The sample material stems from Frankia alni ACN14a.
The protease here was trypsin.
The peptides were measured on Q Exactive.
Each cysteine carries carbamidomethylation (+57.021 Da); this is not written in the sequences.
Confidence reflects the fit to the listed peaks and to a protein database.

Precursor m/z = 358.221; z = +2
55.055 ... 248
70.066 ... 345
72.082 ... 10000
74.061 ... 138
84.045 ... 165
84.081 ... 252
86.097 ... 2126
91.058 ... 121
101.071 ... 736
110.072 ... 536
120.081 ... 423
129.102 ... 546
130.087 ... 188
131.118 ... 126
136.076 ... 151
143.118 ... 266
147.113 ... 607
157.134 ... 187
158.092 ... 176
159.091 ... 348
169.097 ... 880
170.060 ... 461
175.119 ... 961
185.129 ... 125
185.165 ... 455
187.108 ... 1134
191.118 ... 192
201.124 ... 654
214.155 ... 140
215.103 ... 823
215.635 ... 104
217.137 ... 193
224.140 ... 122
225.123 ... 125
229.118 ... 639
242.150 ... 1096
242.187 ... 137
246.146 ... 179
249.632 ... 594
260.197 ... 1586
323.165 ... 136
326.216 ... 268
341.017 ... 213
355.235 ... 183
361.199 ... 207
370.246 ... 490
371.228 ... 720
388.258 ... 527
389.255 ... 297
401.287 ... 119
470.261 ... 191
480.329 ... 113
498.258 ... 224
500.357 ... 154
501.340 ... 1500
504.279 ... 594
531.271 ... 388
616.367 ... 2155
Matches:
1. VEIVAGK	0.70
Neutral mass: 714.427 Da
Peak assignments:
* 72.082 = imm(V)
* 616.367 = y6
* 86.097 = imm(L/I)
* 187.108 = y2-NH3
* 201.124 = a2
* 229.118 = b2
* 147.113 = y1
* 129.102 = y1-H2O
* 84.081 = imm(K-NH3)
* 130.087 = y1-NH3
* 84.045 = imm(E-H2O)